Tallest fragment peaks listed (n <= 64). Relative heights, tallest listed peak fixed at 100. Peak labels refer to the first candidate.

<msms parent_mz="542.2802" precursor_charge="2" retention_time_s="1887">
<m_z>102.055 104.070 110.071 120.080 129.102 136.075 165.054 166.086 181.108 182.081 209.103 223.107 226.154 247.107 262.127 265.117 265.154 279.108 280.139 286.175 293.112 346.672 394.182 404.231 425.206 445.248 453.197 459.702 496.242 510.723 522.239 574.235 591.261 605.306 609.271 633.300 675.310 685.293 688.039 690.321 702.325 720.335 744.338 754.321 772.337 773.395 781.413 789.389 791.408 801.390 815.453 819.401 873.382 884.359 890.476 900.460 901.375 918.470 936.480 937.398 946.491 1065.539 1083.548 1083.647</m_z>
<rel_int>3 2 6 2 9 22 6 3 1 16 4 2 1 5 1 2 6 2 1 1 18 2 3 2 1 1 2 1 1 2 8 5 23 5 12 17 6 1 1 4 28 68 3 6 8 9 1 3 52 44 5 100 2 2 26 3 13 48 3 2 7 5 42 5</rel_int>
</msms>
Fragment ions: y(1) (166.086) | y(2) (265.154) | y(7) (815.453) | y(8) (946.491) | b(3) (425.206) | b(4) (496.242) | b(5) (633.300) | b(6) (720.335) | b(7) (819.401) | b(8) (918.470) | b(6)-H2O (702.325) | b(7)-H2O (801.390) | b(8)-H2O (900.460) | a(5) (605.306) | a(7) (791.408) | a(8) (890.476) | precursor (1083.548) | int AH-CO (181.108) | int AH (209.103) | int SVV (286.175) | Imm-H (110.071) | Imm-F (120.080)
First choice: HMRAHSVVF
ID confidence: 0.99
Modified residues: none
Molecular formula: C48H74N16O11S
Calculated monoisotopic mass: 1082.5444 Da
Explained intensity: 68%
Cleavages seen: 8 of 8
Protein: Zinc finger protein 516 (ZNF516, Q92618)
Residues whose order the peaks leave open: none

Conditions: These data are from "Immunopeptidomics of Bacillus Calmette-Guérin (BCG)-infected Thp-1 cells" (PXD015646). A protease was not used on the sample before the peptides were measured. The peptides were measured on Orbitrap Fusion Lumos.